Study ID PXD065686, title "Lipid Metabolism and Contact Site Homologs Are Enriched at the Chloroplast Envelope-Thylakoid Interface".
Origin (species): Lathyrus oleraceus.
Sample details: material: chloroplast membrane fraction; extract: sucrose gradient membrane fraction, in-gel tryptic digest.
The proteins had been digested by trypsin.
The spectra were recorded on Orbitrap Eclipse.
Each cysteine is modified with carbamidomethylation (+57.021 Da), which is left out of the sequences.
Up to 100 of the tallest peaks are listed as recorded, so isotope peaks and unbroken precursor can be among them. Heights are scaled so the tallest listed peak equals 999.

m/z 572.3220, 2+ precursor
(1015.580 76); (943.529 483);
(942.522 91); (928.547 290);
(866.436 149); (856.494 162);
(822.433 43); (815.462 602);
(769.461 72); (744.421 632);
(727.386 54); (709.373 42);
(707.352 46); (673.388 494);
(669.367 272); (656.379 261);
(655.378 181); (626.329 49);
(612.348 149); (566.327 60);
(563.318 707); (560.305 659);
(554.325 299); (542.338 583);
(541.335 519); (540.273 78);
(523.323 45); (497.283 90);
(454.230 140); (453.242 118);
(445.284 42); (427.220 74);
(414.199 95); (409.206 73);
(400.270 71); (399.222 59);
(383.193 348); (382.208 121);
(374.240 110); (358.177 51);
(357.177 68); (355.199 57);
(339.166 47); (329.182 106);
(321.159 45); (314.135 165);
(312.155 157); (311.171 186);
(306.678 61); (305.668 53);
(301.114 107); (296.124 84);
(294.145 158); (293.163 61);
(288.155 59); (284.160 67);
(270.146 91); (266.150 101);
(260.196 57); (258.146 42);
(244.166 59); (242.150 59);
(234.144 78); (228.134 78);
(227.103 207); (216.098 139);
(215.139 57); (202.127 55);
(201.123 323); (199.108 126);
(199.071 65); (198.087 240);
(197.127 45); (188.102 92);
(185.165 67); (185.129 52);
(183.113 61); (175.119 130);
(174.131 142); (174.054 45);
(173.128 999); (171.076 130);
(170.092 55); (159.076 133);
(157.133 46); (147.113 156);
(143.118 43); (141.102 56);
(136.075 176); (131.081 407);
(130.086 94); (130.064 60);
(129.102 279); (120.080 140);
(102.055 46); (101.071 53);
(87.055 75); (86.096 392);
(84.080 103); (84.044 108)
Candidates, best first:
1) QSIAAIGENIK	99%
Mods: none; Elemental formula: C49H86N14O17; Explained intensity: 58%; Taxon: Pisum sativum
Assignments: 84.044 -> Imm-E-H2O, 84.080 -> Imm-K-NH3, 86.096 -> Imm-L/I, 87.055 -> Imm-N, 101.071 -> a1+, 102.055 -> Imm-E, 129.102 -> y1-H2O+, 130.086 -> y1-NH3+, 147.113 -> y1+, 157.133 -> internal-IA-CO, 173.128 -> internal-SI-CO, 174.131 -> internal-SI-CO 13C, 183.113 -> internal-SI-H2O, 185.129 -> internal-IA, 188.102 -> a2+, 198.087 -> b2-H2O+, 199.071 -> b2-NH3+, 201.123 -> internal-SI, 202.127 -> internal-SI 13C, 216.098 -> b2+, 228.134 -> internal-NI, 242.150 -> internal-AIG, 260.196 -> y2+, 301.114 -> internal-GEN, 311.171 -> b3-H2O+, 312.155 -> b3-NH3+, 329.182 -> b3+, 339.166 -> internal-ENI-H2O, 357.177 -> internal-ENI, 374.240 -> y3+, 382.208 -> b4-H2O+, 383.193 -> b4-NH3+, 414.199 -> internal-IGEN, 453.242 -> b5-H2O+, 454.230 -> b5-NH3+, 560.305 -> y5+, 563.318 -> precursor-H2O++, 566.327 -> b6-H2O+, 655.378 -> y6-H2O+, 673.388 -> y6+, 744.421 -> y7+, 815.462 -> y8+, 866.436 -> b9-H2O+, 928.547 -> y9+, 1015.580 -> y10+